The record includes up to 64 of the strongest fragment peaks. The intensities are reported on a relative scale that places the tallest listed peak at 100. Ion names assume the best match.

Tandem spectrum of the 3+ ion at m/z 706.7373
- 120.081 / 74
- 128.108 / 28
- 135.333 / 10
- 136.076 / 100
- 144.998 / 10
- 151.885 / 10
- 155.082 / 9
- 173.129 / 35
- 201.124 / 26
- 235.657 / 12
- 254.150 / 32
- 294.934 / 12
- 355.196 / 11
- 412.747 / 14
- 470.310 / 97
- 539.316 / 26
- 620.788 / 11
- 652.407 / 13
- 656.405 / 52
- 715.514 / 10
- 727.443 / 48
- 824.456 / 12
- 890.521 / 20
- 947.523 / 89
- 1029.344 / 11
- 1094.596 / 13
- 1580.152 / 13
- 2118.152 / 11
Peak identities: {"y4": 470.31, "y4 2+": 235.66, "y6 +SV": 656.41, "y7 +A": 727.44, "y9 +GY": 947.52, "y10 +F": 1094.60, "b2 +VT": 201.12, "b4 +PG": 355.20, "y16-NH3 2+": 824.46, "a2": 173.13, "internal-PG": 155.08, "internal-PGV": 254.15, "internal-PGVTAL": 539.32, "Imm-F": 120.08, "Imm-Y": 136.08}
What it could be:
  VTPGVTALLATFGYASVPVVR 90%
Modified residues: none
Calculated monoisotopic mass: 2117.1885 Da
Mass error: +0.8 ppm
Intensity explained: 79%
Backbone bonds with an ion: 7 of 20
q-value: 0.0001
Taxon: Bacillus subtilis
Order taken from the database: V1-T2, P3-G4, V5-T11, G13-Y14, S16-V17, P18-R21

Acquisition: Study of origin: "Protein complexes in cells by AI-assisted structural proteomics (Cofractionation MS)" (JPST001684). The specimen is from Bacillus subtilis subsp. subtilis str. 168. Sample conditions: strain: 168. The peptides result from digestion with trypsin. Measurements were performed with Q Exactive as the instrument.